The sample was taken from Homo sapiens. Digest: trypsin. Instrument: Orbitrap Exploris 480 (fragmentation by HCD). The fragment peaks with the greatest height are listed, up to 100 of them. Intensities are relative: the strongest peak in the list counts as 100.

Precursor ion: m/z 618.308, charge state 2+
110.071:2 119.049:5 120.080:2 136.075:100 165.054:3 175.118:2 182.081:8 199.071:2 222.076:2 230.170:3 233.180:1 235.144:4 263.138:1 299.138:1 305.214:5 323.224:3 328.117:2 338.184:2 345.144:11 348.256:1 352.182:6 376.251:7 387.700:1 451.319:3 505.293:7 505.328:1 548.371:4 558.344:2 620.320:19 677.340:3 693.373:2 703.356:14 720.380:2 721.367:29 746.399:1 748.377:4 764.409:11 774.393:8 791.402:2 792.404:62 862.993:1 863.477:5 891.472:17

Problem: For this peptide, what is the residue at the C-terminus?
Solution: Y (tyrosine).

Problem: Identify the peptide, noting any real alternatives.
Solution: [+304.2071]-AEDTAVYY
Confidence in the match: secure

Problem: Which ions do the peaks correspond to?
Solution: y1+ 182.08; y2+ 345.14; b1+ 376.25; b2+ 505.29; b3+ 620.32; b4+ 721.37; b5+ 792.40; b6+ 891.47; b4-H2O+ 703.36; b5-H2O+ 774.39; a1+ 348.26; a4+ 693.37; a5+ 764.41; a6+ 863.48; internal VY-CO 235.14; internal VY 263.14; Y immonium 136.08; cleaved tag 305.21

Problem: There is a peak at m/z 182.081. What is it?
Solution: At m/z 182.081: y1+, corresponding to the last residue (Y), charge 1+.

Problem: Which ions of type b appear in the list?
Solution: b1, b2, b3, b4, b5 and b6.

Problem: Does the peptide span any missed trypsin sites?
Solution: None.

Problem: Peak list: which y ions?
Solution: y1 and y2.